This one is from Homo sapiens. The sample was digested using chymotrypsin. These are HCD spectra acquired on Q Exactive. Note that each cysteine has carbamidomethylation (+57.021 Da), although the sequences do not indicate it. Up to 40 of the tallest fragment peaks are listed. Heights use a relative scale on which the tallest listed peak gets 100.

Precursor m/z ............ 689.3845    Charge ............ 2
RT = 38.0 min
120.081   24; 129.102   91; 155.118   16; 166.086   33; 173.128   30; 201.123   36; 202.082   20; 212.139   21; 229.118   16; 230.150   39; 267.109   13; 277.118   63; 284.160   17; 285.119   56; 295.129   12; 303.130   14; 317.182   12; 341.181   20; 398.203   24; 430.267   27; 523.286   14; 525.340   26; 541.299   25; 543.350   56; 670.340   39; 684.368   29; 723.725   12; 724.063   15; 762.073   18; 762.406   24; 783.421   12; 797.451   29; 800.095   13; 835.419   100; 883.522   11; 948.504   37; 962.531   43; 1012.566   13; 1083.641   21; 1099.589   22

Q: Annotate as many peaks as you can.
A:
y1 +F 166.086
y2 +E 295.129
y7 835.419
y8 +L 948.504
b2 +IS 201.123
b4 +TK 430.267
b5 +L 543.350
b8 +PDK 883.522
b10 +TV 1083.641
y2-H2O 277.118
b3-H2O 284.160
b5-H2O 525.340
a2 173.128
internal TK-H2O 212.139
internal VE 229.118
internal TK 230.150
internal STK 317.182
internal PDK 341.181
internal PDKTV 541.299
internal PDKTVE 670.340
imm. F 120.081

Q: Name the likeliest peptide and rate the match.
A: ISTKLPDKTVEF
Conf.: firm, 99%

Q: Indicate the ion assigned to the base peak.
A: Identity of m/z 835.419: y7 - the last 7 residues (PDKTVEF), charge 1+.

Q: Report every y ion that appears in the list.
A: y1, y2, y7 and y8.

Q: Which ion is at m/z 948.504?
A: Identity of m/z 948.504: y8 - the last 8 residues (LPDKTVEF), charge 1+.